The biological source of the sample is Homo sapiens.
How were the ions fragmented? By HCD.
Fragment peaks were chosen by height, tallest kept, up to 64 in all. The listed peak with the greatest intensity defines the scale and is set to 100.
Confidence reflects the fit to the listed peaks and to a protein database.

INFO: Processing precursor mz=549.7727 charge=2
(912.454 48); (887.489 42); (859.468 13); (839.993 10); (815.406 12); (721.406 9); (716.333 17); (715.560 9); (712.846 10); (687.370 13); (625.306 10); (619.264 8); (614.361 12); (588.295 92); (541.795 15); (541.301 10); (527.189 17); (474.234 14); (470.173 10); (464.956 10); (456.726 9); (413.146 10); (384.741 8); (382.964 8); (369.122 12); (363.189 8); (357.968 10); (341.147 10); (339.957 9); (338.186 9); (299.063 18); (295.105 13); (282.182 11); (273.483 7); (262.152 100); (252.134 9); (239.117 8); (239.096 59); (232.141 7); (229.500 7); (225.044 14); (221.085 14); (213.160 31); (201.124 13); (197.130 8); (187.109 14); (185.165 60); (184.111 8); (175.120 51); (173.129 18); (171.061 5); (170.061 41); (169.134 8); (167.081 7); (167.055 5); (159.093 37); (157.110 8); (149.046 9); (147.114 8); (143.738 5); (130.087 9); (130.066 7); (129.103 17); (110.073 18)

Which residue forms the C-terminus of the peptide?
Arginine, R.

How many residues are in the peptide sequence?
9 residues long.

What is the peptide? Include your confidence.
{"WPVQNPDSR": "99%"}

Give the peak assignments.
157.110 [y1-H2O]; 159.093 [imm. W]; 175.120 [y1]; 262.152 [y2]; 456.726 [y8++]; 474.234 [y4]; 625.306 [b5]; 716.333 [y6]; 815.406 [y7]; 912.454 [y8]